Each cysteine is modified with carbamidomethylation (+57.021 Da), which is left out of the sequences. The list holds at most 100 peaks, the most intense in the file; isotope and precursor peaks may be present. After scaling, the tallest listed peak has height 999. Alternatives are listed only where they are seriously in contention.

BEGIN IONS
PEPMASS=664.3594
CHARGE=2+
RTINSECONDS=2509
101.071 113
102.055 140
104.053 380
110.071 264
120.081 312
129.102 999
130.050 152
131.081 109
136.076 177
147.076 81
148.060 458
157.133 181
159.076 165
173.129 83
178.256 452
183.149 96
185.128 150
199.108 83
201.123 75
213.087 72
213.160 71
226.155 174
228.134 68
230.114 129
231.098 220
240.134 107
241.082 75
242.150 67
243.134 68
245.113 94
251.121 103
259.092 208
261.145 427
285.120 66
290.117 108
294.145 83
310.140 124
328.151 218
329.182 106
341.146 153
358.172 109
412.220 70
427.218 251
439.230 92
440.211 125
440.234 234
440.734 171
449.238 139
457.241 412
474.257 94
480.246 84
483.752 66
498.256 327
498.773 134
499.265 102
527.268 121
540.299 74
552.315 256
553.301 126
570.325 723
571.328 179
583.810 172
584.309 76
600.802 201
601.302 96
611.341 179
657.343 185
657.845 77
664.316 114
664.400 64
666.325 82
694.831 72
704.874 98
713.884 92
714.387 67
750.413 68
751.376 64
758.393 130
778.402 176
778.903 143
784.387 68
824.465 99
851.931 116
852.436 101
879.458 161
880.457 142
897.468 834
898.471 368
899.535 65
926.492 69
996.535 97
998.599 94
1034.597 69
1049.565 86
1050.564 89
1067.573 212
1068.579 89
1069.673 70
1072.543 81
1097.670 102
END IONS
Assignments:
- 101.071: a1
- 102.055: Imm-E
- 130.050: y1-H2O
- 148.060: y1
- 213.087: b2-NH3
- 230.114: b2
- 243.134: y2-H2O
- 261.145: y2
- 310.140: PTE-H2O internal
- 328.151: PTE internal
- 329.182: TQV internal
- 341.146: b3-NH3
- 358.172: b3
- 427.218: PTEV internal
- 439.230: b4-H2O
- 440.211: b4-NH3
- 457.241: b4
- 498.256: PTEVA internal
- 552.315: b5-H2O
- 553.301: b5-NH3
- 570.325: b5
- 571.328: b5 isotope
- 611.341: PTEVAI internal
- 750.413: b7-H2O
- 758.393: y7
- 879.458: b8-H2O
- 880.457: b8-H2O isotope
- 897.468: b8
- 898.471: b8 isotope
- 996.535: b9
- 1049.565: b10-H2O
- 1050.564: b10-H2O isotope
- 1067.573: b10
- 1068.579: b10 isotope
Best match: QTQVIPTEVAIE (confidence 99%)
Mass error: +0.9 ppm
Backbone bonds with an ion: 8 of 11
Protein match: Protein SON (SON, P18583)
Position in protein: 1457-1468
Species: Homo sapiens
Precursor neutral mass: 1326.704 Da

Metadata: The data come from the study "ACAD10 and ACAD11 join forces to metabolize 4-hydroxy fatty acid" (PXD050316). Organism: Homo sapiens. The study examines how ACAD10 and ACAD11 metabolize 4-hydroxy fatty acids and how ACAD10 is internally cleaved during maturation. This dataset contains proteomic analysis of HA-tagged ACAD10 pulled down from HepG2 cells, used to map the internal cleavage site of ACAD10 by searching with trypsin or GluC (semi-specific) digestion settings. The digestion used Glu-C. Peptides were fragmented with HCD and the spectra were recorded on Orbitrap Fusion Lumos.